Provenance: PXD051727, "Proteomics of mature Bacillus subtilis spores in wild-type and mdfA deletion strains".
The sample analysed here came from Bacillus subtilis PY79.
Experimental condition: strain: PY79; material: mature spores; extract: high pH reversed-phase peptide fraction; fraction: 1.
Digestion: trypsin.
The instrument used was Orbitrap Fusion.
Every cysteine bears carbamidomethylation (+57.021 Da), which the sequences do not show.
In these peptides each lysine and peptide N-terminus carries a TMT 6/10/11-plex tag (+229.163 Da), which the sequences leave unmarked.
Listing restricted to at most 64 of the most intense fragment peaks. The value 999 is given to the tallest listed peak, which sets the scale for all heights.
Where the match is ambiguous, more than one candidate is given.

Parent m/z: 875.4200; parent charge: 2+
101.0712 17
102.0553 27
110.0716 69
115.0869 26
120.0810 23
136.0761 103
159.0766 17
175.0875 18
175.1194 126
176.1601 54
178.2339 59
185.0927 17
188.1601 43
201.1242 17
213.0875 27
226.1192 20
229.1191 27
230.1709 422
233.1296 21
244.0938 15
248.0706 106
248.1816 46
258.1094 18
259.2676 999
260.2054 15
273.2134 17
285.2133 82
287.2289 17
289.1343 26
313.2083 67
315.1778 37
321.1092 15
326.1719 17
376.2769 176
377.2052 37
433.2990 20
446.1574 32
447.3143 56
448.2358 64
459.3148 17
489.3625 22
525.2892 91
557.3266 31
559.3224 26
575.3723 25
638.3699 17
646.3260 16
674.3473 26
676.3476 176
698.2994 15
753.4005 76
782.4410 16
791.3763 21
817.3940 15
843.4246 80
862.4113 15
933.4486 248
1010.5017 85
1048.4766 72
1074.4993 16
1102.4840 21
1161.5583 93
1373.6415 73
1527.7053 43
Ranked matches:
* M(ox)PDLN(deam)AADVEAAMR - near certain
Modified residues: oxidation on M1 and deamidation on N5 | Molecular formula: C69[13C]4H121N18[15N]O26S2 | Precursor error: -1.2 ppm | Share of listed intensity explained: 42% | Backbone bonds with an ion: 10 of 13 | Organism: Bacillus subtilis | Measured neutral mass: 1748.825 Da | Residues whose order the peaks leave open: P2-D3, V9-E10, A12-M13
Peaks accounted for: 102.0553 [immonium E], 175.1194 [y1], 230.1709 [whole tag], 258.1094 [internal N(deam)AA], 289.1343 [y2-NH3], 326.1719 [internal PDL], 377.2052 [b1], 448.2358 [y4], 525.2892 [b3-CH4SO], 638.3699 [b4-CH4SO], 676.3476 [y6], 753.4005 [b5-CH4SO], 791.3763 [y7], 817.3940 [b5], 843.4246 [parent-CH4SO++], 862.4113 [y8], 933.4486 [y9], 1010.5017 [b8-CH4SO], 1048.4766 [y10], 1074.4993 [b8], 1161.5583 [y11], 1373.6415 [b11]